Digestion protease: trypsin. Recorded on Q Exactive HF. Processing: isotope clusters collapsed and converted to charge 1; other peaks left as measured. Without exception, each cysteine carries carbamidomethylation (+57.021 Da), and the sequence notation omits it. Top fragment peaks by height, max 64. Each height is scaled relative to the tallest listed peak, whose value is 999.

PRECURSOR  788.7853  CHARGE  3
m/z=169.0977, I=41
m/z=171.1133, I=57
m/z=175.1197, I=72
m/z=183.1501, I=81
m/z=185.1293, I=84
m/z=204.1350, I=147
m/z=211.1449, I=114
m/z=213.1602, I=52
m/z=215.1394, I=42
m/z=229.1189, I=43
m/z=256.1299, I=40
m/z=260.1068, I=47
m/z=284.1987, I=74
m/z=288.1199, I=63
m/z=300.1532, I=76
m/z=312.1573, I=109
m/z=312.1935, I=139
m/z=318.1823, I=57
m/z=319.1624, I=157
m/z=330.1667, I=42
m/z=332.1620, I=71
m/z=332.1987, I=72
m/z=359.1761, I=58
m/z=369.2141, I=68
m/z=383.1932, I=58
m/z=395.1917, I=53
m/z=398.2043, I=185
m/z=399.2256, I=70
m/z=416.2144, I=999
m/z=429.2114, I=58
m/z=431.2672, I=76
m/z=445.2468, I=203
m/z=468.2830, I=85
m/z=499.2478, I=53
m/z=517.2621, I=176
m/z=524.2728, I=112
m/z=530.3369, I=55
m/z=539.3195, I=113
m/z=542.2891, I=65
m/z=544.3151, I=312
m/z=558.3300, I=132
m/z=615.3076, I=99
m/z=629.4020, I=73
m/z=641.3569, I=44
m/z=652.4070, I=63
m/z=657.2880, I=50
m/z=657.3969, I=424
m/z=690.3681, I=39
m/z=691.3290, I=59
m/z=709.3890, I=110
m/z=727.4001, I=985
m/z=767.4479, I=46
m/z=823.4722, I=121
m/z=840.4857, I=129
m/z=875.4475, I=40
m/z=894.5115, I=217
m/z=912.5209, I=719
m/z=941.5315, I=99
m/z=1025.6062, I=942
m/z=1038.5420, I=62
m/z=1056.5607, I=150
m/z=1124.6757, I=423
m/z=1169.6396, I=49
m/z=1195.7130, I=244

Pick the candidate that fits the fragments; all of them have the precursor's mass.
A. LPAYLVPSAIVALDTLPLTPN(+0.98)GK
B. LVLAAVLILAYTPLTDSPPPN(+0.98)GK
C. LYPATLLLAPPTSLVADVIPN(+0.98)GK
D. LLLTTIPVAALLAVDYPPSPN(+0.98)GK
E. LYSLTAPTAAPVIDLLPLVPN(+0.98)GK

A, i.e. LPAYLVPSAIVALDTLPLTPN(+0.98)GK. Count the b and y ions that match: 17 for A, 4 for B, 4 for C, 3 for D and 3 for E.

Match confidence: high, 98%
Fragment ions: 204.1350 y2; 319.1624 y3; 416.2144 y4; 517.2621 y5; 727.4001 y7; 840.4857 y8; 941.5315 y9; 1056.5607 y10; 1169.6396 y11; 211.1449 b2; 445.2468 b4; 558.3300 b5; 657.3969 b6; 912.5209 b9; 1025.6062 b10; 1124.6757 b11; 1195.7130 b12; 398.2043 y4-H2O; 499.2478 y5-H2O; 709.3890 y7-H2O; 1038.5420 y10-H2O; 823.4722 b8-H2O; 894.5115 b9-H2O; 183.1501 a2; 530.3369 a5; 629.4020 a6; 169.0977 internal PA; 171.1133 internal VA; 185.1293 internal AI; 213.1602 internal LV; 215.1394 internal TL; 229.1189 internal LD; 256.1299 internal PSA; 284.1987 internal AIV; 312.1573 internal LDT-H2O; 312.1935 internal TLP; 330.1667 internal LDT; 332.1620 internal PAY; 369.2141 internal PSAI; 399.2256 internal VALD; 468.2830 internal PSAIV; 524.2728 internal PLTPN(+0.98); 539.3195 internal PSAIVA; 544.3151 internal PAYLV